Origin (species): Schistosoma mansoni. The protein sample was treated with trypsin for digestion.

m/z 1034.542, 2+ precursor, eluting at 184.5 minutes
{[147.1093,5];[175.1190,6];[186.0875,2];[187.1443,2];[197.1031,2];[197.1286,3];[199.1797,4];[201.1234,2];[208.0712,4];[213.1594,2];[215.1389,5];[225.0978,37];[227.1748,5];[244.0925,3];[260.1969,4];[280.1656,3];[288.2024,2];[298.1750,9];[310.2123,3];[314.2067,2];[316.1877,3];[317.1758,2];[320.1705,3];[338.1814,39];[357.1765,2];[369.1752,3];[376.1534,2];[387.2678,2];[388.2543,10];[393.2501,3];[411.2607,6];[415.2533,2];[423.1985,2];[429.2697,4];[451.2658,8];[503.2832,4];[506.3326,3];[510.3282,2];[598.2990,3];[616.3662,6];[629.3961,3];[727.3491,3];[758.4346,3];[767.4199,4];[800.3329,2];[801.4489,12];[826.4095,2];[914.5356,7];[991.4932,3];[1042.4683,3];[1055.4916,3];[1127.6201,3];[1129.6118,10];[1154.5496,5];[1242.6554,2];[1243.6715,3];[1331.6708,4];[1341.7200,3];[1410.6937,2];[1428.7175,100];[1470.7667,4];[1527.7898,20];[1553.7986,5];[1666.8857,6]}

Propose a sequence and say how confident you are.
SHLIM[+15.9949]EVDNVLGQLDGALK
Estimated probability: 0.99
Close rivals: none found

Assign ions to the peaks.
338.1814 [b3], 225.0978 [b2], 801.4489 [y8], 388.2543 [y4], 451.2658 [b4], 914.5356 [y9], 616.3662 [y6], 1154.5496 [b10], 1470.7667 [y14], 503.2832 [y5], 260.1969 [y2], 320.1705 [b3-H2O], 1055.4916 [b9], 727.3491 [b6], 1127.6201 [y11], 1341.7200 [y13], 244.0925 [internal DGA], 598.2990 [b5], 376.1534 [internal M[+15.9949]EV], 197.1031 [a2], 1242.6554 [y12], 314.2067 [y3-NH3], 357.1765 [internal QLD], 826.4095 [b7]

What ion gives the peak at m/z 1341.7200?
m/z: 1341.7200 | Ion: y13 | Description: the last 13 residues (VDNVLGQLDGALK), charge 1+

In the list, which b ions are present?
b2, b3, b4, b5, b6, b7, b9 and b10.